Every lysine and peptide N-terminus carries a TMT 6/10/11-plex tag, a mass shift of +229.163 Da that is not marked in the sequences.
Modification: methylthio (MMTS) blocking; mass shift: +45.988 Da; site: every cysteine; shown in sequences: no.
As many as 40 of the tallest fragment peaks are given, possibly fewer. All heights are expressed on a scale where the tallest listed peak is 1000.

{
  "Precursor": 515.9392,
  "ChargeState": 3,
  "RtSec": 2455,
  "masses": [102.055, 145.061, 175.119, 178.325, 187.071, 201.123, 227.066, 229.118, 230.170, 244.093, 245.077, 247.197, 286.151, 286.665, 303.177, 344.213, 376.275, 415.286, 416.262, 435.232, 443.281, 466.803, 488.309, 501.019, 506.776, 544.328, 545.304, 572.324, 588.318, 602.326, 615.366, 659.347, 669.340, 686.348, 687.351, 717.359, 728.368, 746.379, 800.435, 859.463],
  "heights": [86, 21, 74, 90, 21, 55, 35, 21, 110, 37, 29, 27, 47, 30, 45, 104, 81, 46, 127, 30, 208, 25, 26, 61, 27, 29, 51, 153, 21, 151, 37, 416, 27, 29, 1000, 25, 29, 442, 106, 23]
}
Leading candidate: NVEDLSGGELQR, 0.99
Mods: only the fixed ones
Theoretical neutral mass: 1544.7997 Da
Intensity explained: 87%
Bonds covered: 11 of 11
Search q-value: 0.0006
Taxon: Mus musculus
Observed mass: 1544.796 Da
Fragment annotation: 102.055 imm. E | 145.061 internal-SG | 175.119 y1+ | 187.071 internal-GE | 201.123 internal-LS | 227.066 internal-ED-H2O | 229.118 internal-VE | 230.170 cleaved tag | 244.093 internal-GGE | 245.077 internal-ED | 286.151 y2-NH3+ | 303.177 y2+ | 344.213 b1+ | 415.286 a2+ | 416.262 y3+ | 443.281 b2+ | 544.328 a3+ | 545.304 y4+ | 572.324 b3+ | 602.326 y5+ | 659.347 y6+ | 669.340 b4-H2O+ | 687.351 b4+ | 728.368 y7-H2O+ | 746.379 y7+ | 800.435 b5+ | 859.463 y8+

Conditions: Sample source (organism): Mus musculus. The digesting enzyme was trypsin. Which instrument? Orbitrap Fusion Lumos.